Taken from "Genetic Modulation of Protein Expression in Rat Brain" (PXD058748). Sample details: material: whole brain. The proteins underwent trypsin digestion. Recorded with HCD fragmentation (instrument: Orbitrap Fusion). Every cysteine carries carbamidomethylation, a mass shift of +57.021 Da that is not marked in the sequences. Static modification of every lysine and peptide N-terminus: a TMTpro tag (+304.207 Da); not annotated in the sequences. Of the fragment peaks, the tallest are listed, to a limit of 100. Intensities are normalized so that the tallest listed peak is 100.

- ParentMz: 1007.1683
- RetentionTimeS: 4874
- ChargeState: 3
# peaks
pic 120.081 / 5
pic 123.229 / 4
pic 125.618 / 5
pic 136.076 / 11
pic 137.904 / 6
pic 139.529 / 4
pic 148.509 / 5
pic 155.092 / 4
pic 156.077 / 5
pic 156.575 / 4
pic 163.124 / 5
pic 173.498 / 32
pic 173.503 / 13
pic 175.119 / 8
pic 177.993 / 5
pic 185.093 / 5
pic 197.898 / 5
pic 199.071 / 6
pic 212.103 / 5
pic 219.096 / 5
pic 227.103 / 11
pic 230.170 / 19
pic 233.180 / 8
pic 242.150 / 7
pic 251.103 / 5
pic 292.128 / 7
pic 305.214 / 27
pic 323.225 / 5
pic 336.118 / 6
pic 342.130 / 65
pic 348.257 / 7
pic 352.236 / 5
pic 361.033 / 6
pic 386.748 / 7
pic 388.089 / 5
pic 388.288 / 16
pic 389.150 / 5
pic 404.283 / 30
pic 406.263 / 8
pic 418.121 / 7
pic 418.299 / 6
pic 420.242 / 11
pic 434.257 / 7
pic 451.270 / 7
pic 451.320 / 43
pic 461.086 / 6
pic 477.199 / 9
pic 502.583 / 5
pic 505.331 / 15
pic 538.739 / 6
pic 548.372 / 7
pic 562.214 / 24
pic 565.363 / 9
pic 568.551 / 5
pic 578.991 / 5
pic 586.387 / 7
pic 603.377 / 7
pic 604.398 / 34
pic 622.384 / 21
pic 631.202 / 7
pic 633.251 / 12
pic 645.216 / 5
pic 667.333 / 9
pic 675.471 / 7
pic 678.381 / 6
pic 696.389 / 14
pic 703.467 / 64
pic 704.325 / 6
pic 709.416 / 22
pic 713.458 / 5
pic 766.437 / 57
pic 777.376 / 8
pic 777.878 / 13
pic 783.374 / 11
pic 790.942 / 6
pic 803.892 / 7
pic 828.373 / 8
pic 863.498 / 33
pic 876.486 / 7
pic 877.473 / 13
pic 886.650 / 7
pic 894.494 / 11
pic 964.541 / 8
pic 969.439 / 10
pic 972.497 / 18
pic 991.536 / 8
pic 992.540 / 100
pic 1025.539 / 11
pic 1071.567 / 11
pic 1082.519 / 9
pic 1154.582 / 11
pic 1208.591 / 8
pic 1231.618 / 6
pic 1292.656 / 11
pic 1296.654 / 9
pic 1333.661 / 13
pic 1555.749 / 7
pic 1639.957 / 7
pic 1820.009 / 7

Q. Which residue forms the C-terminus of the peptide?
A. It is lysine (K).

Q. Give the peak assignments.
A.
ion	m/z
y(1)	451.320
y(2)	565.363
y(3)	622.384
y(4)	709.416
y(5)	766.437
y(6)	894.494
y(7)	1025.539
y(8)	1154.582
y(10)	1296.654
b(1)	404.283
b(2)	505.331
b(3)	604.398
b(4)	703.467
b(5)	863.498
b(6)	992.540
b(9)	1333.661
y(6)-18	876.486
y(6)-17	877.473
y(9)-17	1208.591
b(3)-18	586.387
a(4)	675.471
a(6)	964.541
internal EP	227.103
internal AVA	242.150
internal YGA	292.128
internal DYG	336.118
internal PED	342.130
internal VCE	389.150
internal PEDYG	562.214
internal PEDYGA	633.251
imm(Y)	136.076
tag ion	305.214

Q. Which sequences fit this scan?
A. VTVVCEPEDYGAVAAEMQGSGNK, very high

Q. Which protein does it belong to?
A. Bifunctional purine biosynthesis protein ATIC (Atic, O35567), residues 142 to 164.